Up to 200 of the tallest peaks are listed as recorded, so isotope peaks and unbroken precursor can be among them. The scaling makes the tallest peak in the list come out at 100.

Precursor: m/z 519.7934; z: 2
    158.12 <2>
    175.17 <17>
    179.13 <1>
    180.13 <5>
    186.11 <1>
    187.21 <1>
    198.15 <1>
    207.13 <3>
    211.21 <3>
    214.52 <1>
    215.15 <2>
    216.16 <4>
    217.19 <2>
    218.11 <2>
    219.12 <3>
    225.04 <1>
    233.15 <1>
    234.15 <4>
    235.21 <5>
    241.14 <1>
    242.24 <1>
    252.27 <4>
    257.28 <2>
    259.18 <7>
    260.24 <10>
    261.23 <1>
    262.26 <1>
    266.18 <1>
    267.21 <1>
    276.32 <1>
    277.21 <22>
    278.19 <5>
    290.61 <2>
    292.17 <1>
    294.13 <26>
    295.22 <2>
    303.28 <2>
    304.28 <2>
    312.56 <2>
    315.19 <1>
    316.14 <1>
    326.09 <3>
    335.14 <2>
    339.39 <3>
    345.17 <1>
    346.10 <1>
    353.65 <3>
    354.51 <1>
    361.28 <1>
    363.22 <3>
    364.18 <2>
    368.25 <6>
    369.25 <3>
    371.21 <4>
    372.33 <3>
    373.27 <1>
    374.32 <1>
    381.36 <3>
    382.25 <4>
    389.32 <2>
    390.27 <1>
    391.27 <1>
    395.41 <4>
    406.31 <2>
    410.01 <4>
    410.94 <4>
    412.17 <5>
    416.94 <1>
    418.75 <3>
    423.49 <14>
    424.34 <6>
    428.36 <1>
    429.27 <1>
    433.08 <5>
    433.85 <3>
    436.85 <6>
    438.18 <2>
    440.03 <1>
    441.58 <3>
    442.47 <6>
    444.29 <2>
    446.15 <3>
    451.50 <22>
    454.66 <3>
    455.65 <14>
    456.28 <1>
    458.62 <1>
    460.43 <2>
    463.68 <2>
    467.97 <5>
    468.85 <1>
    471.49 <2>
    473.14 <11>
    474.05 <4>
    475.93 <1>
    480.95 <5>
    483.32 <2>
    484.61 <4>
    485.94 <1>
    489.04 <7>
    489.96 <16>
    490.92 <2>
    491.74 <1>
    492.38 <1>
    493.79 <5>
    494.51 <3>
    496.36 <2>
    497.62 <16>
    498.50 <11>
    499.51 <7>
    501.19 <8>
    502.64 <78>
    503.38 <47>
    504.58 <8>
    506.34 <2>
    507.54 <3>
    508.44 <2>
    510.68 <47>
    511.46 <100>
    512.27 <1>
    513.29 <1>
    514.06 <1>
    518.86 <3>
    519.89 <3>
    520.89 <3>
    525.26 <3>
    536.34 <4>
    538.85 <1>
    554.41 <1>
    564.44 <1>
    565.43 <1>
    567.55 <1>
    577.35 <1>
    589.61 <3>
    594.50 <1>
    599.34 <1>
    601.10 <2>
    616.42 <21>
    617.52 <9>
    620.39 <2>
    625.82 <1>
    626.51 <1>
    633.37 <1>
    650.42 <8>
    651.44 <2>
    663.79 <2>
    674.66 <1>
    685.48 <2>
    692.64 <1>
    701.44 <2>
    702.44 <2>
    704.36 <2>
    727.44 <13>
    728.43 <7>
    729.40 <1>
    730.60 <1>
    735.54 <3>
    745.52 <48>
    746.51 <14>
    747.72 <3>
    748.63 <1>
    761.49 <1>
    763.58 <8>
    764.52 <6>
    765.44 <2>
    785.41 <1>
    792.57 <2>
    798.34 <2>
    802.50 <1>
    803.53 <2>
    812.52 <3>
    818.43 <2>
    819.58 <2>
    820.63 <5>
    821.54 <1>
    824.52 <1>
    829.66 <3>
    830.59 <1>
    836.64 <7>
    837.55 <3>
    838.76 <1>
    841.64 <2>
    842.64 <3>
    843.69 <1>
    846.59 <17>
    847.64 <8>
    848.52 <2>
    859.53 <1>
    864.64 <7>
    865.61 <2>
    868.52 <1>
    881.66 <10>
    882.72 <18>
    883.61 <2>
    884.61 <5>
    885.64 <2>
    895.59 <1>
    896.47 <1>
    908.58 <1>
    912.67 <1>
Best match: HRELGGITR
Confidence: firm
Elemental formula: C43H75N17O13 | Theoretical neutral mass: 1037.5730 Da | Mass error: -0.7 ppm | Share of listed intensity explained: 33% | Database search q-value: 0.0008 | From protein: Uncharacterized protein (Tb03.27F10.650, Q57WW5) | Measured neutral mass: 1037.572 Da | Stretches of unproven order: none
Assignments: 175.17 -> y1 +R, 389.32 -> y3 +IT, 503.38 -> y5 +GG, 616.42 -> y6 +L, 745.52 -> y7 +E, 451.50 -> y8 2+ +R, 294.13 -> b2 +HR, 536.34 -> b4 +EL, 650.42 -> b6 +GG, 763.58 -> b7 +I, 864.64 -> b8 +T, 259.18 -> y2-NH3, 727.44 -> y7-H2O, 884.61 -> y8-NH3, 277.21 -> b2-NH3, 406.31 -> b3-NH3, 846.59 -> b8-H2O, 510.68 -> precursor-H2O 2+, 617.52 -> y6 13C, 651.44 -> b6 13C, 847.64 -> b8-H2O 13C, 865.61 -> b8 13C, 885.64 -> y8-NH3 13C

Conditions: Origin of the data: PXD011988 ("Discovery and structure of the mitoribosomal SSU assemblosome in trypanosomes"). The origin of the sample is Trypanosoma brucei brucei TREU927. The sample: strain: TREU927; material: affinity-purified mitoribosomal small subunit assembly intermediate. Protease used: trypsin. The instrument used was LTQ Orbitrap Elite. Fragment tolerance: 0.5 m/z.